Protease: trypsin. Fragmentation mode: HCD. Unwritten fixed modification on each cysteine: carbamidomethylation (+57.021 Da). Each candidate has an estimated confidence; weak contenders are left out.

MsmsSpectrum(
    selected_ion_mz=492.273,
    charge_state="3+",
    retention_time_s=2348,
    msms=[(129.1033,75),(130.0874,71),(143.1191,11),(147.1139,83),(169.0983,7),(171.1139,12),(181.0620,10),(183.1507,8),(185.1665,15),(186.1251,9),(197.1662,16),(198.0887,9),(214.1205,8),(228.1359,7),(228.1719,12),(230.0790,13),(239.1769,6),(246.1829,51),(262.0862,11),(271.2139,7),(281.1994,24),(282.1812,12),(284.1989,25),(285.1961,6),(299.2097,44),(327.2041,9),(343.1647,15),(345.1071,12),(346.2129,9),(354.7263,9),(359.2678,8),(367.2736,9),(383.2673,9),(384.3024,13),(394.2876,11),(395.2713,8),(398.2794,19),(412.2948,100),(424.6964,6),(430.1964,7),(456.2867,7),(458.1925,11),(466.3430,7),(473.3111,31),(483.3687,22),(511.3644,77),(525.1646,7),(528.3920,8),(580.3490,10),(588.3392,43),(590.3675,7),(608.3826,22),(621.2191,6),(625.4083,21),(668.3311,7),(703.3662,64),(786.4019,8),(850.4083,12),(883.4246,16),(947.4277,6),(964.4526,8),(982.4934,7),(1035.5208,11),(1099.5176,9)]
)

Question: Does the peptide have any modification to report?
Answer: Yes, record oxidation on M7.

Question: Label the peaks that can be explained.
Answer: 147.1139 = y1, 246.1829 = y2, 359.2678 = y3, 473.3111 = y4, 588.3392 = y5, 703.3662 = y6, 850.4083 = y7, 964.4526 = y8, 186.1251 = b2, 299.2097 = b3, 412.2948 = b4, 511.3644 = b5, 625.4083 = b6, 129.1033 = y1-H2O, 130.0874 = y1-NH3, 228.1719 = y2-H2O, 456.2867 = y4-NH3, 786.4019 = y7-CH4SO, 947.4277 = y8-NH3, 169.0983 = b2-NH3, 281.1994 = b3-H2O, 282.1812 = b3-NH3, 394.2876 = b4-H2O, 395.2713 = b4-NH3, 608.3826 = b6-NH3, 1099.5176 = b10-NH3, 271.2139 = a3, 384.3024 = a4, 483.3687 = a5, 143.1191 = internal GI-CO, 171.1139 = internal GI, 214.1205 = internal VN, 228.1359 = internal NI, 230.0790 = internal DN, 262.0862 = internal NM(ox), 284.1989 = internal GIL, 327.2041 = internal LVN, 343.1647 = internal DNI, 345.1071 = internal DDN, 383.2673 = internal GILV, 458.1925 = internal DDNI

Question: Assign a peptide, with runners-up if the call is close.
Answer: KGILVNM(ox)DDNIVK
How sure: secure, 99%

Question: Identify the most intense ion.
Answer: m/z 412.2948 = b4; the first 4 residues (KGIL), charge 1+.